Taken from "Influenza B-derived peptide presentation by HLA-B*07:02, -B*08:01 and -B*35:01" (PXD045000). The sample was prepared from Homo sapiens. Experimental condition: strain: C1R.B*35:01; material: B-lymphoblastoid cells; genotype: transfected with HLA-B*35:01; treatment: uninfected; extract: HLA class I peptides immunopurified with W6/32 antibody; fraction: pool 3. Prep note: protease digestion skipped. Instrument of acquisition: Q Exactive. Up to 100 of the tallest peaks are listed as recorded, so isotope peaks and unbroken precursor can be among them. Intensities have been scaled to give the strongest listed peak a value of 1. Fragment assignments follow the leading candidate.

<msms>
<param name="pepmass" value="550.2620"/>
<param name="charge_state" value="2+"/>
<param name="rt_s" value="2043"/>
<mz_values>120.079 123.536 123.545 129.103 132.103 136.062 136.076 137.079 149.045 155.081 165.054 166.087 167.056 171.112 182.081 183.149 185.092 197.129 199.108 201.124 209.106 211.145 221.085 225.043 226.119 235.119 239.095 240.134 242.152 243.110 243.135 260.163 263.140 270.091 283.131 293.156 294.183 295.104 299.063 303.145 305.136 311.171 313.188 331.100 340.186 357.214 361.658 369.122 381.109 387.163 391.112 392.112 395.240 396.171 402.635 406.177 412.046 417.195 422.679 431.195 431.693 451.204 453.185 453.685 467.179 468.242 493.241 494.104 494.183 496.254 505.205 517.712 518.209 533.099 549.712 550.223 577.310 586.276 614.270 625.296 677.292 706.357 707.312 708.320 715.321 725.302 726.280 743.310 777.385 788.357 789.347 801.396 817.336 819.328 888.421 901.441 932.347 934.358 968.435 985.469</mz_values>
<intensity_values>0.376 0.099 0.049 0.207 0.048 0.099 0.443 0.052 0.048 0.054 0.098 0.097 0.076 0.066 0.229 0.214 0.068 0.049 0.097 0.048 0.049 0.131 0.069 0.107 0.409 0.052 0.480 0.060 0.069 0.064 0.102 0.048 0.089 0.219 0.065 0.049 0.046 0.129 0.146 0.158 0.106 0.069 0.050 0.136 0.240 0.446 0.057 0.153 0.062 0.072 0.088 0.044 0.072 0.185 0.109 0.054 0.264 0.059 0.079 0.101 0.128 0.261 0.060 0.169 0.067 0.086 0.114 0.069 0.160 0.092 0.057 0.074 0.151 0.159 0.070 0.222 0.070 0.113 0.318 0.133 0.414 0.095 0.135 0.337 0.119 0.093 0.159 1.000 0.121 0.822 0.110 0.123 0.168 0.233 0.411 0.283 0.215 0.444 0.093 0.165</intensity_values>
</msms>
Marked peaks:
| m/z | ion |
|---|---|
| 132.103 | y1 |
| 260.163 | y2 |
| 357.214 | y3 |
| 777.385 | y6 |
| 209.106 | b2 |
| 451.204 | b4 |
| 614.270 | b5 |
| 743.310 | b6 |
| 968.435 | b8 |
| 242.152 | y2-H2O |
| 243.135 | y2-NH3 |
| 340.186 | y3-NH3 |
| 468.242 | y4-H2O |
| 305.136 | b3-H2O |
| 725.302 | b6-H2O |
| 726.280 | b6-NH3 |
| 586.276 | a5 |
| 715.321 | a6 |
| 406.177 | int(NQY) |
| 136.076 | Imm-Y |
| 137.079 | Imm-Y 13C |
Top hit: HANQYEPQL
Chance of being right: 0.99
PTMs: none
Formula: C48H70N14O16
Calculated monoisotopic mass: 1098.5094 Da
Mass error: +0.0 ppm
Cleavages seen: 7 of 8
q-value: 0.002
From protein: 5'-3' DNA helicase ZGRF1 (ZGRF1, Q86YA3)
Protein positions: 2065-2073
Species: Homo sapiens
Neutral mass: 1098.509 Da
Order not fixed by the main ion series: H1-A2
Probable second peptide in the scan: TPIYEGRTY, charge 2, m/z 550.28; its peaks: y1 182.081, b2 199.108, y2 283.131, y4 496.254, y5 625.296, y6 788.357, y7 901.441